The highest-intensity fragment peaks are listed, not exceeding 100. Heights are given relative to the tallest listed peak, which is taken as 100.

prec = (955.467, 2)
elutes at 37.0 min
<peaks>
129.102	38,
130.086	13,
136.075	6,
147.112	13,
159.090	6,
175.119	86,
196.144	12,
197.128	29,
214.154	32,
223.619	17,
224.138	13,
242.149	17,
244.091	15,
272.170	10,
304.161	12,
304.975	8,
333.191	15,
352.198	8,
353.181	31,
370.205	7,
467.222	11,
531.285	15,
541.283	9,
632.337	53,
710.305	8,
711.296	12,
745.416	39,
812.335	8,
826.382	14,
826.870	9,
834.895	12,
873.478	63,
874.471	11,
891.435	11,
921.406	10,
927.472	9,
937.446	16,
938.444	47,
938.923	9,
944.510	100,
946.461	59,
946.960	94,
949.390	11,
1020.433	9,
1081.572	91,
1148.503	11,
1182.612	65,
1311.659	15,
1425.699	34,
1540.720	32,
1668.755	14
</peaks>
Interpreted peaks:
y1: 175.119
y2: 304.161
y4: 531.285
y5: 632.337
y6: 745.416
y7: 873.478
y8: 944.510
y9: 1081.572
y9++: 541.283
y10: 1182.612
y11: 1311.659
y12: 1425.699
y13: 1540.720
y14++: 834.895
y15++: 891.435
b2: 242.149
b3: 370.205
y8-NH3: 927.472
y14-NH3++: 826.382
b2-H2O: 224.138
b3-H2O: 352.198
b3-NH3: 353.181
b4-H2O: 467.222
b6-H2O: 710.305
b6-NH3: 711.296
b7-NH3: 812.335
b8-NH3: 949.390
b9-NH3: 1020.433
b10-NH3: 1148.503
a2: 214.154
p-H2O++: 946.461
p-NH3++: 946.960
internal QD: 244.091
Rank 1: QLQDNETHAQLTNLER (99%)
PTMs: none
Formula: C78H128N26O30
Calculated mass: 1908.9290 Da
Share of listed intensity explained: 78%
Bond coverage: 14 of 15
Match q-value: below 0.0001
Organism: Mus musculus
Measured neutral mass: 1908.919 Da

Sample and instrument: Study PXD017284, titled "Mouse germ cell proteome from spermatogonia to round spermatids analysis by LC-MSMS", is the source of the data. Organism(s): Mus musculus. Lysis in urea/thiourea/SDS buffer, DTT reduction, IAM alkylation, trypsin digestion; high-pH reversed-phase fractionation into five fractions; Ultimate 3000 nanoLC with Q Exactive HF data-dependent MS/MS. Sample details: material: male germ cells; fraction: fraction 1. Cleaved with trypsin. Note that the data were acquired on Q Exactive HF with HCD fragmentation.